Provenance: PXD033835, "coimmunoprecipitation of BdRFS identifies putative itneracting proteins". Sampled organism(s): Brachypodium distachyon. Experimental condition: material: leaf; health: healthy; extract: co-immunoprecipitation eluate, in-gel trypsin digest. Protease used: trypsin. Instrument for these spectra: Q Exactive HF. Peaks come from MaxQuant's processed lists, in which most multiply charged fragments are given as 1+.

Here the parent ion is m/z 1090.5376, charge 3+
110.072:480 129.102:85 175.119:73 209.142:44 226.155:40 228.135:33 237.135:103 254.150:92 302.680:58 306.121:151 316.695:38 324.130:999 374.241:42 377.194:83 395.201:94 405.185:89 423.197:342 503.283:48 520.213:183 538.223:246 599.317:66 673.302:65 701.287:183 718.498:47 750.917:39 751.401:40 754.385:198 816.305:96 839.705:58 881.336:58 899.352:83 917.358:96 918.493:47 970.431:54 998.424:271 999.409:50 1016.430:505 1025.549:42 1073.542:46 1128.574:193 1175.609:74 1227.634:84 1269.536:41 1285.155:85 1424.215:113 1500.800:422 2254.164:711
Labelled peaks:
- y3, 374.241
- y4, 503.283
- y8, 918.493
- y11, 1175.609
- y14, 1500.800
- y21, 2254.164
- y23++, 1227.634
- y24++, 1285.155
- y26++, 1424.215
- b3, 324.130
- b4, 423.197
- b5, 538.223
- b6, 701.287
- b7, 816.305
- b8, 917.358
- b9, 1016.430
- y1-H2O, 129.102
- b3-H2O, 306.121
- b4-H2O, 405.185
- b5-H2O, 520.213
- b8-H2O, 899.352
- b9-H2O, 998.424
- a4, 395.201
- int QV, 228.135
- int HV, 237.135
- int VPG, 254.150
- immonium H, 110.072
Possible peptides:
1) EGHVDYDTVPGVVYTHPEVASVGKTEEQVK, 90%
Modifications: none
Chemical formula: C144H221N37O50
Calculated monoisotopic mass: 3268.5888 Da
Backbone bonds with an ion: 12 of 29
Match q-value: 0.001
Organism: Brachypodium distachyon
Residues whose order the peaks leave open: E1-H3, P10-H16, P17-V19, A20-V22, G23-E26, Q28-K30